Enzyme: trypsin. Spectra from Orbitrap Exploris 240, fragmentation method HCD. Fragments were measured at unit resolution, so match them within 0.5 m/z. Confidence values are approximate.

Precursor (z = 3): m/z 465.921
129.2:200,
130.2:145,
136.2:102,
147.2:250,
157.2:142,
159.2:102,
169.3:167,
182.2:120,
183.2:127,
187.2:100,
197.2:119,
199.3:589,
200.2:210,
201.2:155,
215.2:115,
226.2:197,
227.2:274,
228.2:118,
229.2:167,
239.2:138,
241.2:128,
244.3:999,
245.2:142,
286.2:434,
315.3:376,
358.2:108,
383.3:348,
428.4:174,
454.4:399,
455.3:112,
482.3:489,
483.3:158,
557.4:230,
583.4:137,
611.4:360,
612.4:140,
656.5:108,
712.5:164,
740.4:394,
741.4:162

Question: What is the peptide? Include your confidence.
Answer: REPVEEVEIAPK - confident, 99%

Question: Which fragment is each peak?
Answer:
129.2,a1 or y1-H2O
147.2,y1
226.2,y2-H2O
227.2,y2-NH3
244.3,y2
286.2,b2
315.3,y3
383.3,b3
428.4,y4
454.4,a4
482.3,b4
483.3,b4 isotope
557.4,y5
583.4,a5
611.4,b5
612.4,b5 isotope
656.5,y6
740.4,b6
741.4,b6 isotope

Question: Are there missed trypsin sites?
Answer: 1 missed: after R1.

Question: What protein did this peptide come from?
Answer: Reticulon-like protein (102656074, A0A7M7LMQ9), residues 223 to 234.